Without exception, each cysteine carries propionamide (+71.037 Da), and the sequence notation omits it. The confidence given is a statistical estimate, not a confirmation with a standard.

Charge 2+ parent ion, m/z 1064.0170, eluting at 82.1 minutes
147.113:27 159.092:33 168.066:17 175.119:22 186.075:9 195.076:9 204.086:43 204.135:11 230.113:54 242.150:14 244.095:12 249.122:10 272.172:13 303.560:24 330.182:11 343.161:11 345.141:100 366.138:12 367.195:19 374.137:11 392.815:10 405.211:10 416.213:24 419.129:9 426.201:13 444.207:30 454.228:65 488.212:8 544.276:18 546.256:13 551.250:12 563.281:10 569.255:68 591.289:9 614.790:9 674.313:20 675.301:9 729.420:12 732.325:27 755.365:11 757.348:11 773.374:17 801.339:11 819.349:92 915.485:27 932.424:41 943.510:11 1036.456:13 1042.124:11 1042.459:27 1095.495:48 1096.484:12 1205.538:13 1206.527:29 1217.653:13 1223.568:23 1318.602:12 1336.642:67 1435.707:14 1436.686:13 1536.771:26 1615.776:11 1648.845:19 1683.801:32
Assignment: TQDVFTVIQYISYN(deam)SYGK
Assignment confidence: confident
Monoisotopic mass: 2126.0208 Da | Cleavages seen: 16 of 17 | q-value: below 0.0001
What each peak is:
147.113: y1
204.135: y2
230.113: b2
242.150: internal-IQ
249.122: internal-FT
343.161: internal-QDV
345.141: b3
367.195: y3
405.211: internal-IQY
416.213: a4
426.201: b4-H2O
444.207: b4
454.228: y4
551.250: y5-H2O
569.255: y5
674.313: b6-H2O
675.301: b6-NH3
732.325: y6
773.374: b7-H2O
801.339: y7-H2O
819.349: y7
932.424: y8
1095.495: y9
1205.538: y10-H2O
1206.527: y10-NH3
1223.568: y10
1336.642: y11
1435.707: y12
1536.771: y13
1683.801: y14

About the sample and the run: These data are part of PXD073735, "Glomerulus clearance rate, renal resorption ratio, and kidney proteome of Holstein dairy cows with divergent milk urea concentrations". The sample was sourced from Bos taurus. The peptides result from digestion with trypsin. Which instrument? Q Exactive HF.